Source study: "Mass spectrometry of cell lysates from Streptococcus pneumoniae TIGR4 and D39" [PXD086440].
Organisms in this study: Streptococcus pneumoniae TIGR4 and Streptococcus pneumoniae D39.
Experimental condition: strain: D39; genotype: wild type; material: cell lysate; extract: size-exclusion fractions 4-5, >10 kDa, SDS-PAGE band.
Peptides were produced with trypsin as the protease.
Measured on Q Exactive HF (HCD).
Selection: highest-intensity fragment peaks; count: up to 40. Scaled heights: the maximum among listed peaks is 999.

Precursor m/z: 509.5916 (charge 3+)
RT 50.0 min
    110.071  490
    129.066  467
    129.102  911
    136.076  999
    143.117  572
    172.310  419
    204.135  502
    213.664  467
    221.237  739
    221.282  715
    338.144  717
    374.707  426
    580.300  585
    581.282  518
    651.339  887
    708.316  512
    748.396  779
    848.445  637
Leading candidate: AHELEAGAPATQGFK
How sure: 0.90
Chemical formula: C67H103N19O22
Calculated mass: 1525.7525 Da
Matched intensity: 47%
Backbone bonds with an ion: 5 of 14
Source protein: DNA-directed RNA polymerase subunit omega (rpoZ, Q04J38)
Protein positions: 28-42
Order not fixed by the main ion series: A1-E3, L4-G7, T11-K15
Interpreted peaks:
    110.071  490 [imm. H]
    129.066  467 [?]
    129.102  911 [y1-18]
    136.076  999 [?]
    143.117  572 [?]
    172.310  419 [?]
    204.135  502 [?]
    213.664  467 [?]
    221.237  739 [?]
    221.282  715 [?]
    338.144  717 [b3]
    374.707  426 [y7^2]
    580.300  585 [y5]
    581.282  518 [?]
    651.339  887 [y6]
    708.316  512 [b7]
    748.396  779 [y7]
    848.445  637 [?]